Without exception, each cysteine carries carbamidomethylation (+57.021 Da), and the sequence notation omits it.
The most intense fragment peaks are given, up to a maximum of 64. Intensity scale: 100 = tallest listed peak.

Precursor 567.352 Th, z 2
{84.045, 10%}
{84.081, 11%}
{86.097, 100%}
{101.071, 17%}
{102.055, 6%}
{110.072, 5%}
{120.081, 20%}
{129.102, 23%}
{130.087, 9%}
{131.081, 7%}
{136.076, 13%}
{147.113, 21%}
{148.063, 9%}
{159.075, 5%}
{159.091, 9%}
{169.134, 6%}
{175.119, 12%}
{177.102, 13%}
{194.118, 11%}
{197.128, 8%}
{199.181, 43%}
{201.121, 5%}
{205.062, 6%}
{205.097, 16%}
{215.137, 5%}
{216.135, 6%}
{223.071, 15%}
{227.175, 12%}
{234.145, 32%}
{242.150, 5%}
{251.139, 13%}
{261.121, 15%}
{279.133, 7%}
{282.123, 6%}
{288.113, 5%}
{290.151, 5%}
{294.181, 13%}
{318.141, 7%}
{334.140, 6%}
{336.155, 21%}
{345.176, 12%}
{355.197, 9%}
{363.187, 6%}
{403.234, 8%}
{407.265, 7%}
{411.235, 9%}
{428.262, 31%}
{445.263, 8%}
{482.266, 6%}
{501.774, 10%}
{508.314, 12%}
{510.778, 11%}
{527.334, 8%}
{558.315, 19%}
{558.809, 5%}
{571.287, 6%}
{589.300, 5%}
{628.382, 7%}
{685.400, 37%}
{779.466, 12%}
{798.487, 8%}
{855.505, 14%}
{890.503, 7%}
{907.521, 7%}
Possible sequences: {"LLQSAITLFK": "99%"}
Modifications: none | Chemical formula: C54H92N12O14 | Calculated monoisotopic mass: 1132.6856 Da | Backbone bonds with an ion: 6 of 9 | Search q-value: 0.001 | Species: Caenorhabditis elegans | Measured neutral mass: 1132.689 Da
What each peak is:
mz,ion
86.10,immonium L/I
199.18,a2
129.10,y1-H2O
147.11,y1
120.08,immonium F
101.07,immonium Q
294.18,y2
508.31,y4
779.47,y7
227.18,b2
84.08,immonium K-NH3
84.05,immonium Q-NH3
130.09,y1-NH3
445.26,y8-H2O++
407.27,y3
890.50,y8-NH3
907.52,y8

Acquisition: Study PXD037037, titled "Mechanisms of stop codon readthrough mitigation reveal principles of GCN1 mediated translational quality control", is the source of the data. Species listed for the study: Caenorhabditis elegans and Homo sapiens. Protease for the digest: trypsin. Acquisition: HCD on Q Exactive HF.